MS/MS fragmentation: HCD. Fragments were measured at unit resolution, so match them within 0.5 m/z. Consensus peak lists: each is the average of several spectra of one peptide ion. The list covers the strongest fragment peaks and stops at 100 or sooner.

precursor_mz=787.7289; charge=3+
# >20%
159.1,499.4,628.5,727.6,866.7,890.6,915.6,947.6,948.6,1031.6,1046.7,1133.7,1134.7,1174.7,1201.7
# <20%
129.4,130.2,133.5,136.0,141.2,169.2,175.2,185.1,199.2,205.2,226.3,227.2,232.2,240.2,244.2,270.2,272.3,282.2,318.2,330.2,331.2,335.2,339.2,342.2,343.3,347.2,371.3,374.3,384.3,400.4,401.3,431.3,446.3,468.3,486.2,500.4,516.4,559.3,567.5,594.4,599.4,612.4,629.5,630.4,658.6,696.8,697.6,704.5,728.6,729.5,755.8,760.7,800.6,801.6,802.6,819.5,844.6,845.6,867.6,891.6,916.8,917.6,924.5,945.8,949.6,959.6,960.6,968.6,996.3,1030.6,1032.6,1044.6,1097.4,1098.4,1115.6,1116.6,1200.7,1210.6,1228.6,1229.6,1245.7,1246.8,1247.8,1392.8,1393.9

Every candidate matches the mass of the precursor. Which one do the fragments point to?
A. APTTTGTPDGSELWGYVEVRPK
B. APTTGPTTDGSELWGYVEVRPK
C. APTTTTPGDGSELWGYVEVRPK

The answer is A.

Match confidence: 0.99
Labelled peaks:
  141.2 a2
  159.1 immonium W
  169.2 b2
  226.3 y2-H2O
  227.2 y2-NH3
  244.2 y2
  270.2 b3
  371.3 b4
  400.4 y3
  499.4 y4
  500.4 y4 isotope
  567.5 y9 2+
  612.4 b7-H2O
  628.5 y5
  629.5 y5 isotope
  630.4 b7
  727.6 y6
  728.6 y6 isotope
  760.7 y13 2+
  866.7 y15 2+
  890.6 y7
  891.6 y7 isotope
  945.8 y17 2+
  947.6 y8
  948.6 y8 isotope
  968.6 b11-H2O
  996.3 y18 2+
  1046.7 y19 2+
  1115.6 b12
  1116.6 b12 isotope
  1133.7 y9
  1134.7 y9 isotope
  1210.6 b13-H2O
  1228.6 b13
  1229.6 b13 isotope
  1246.8 y10
  1247.8 y10 isotope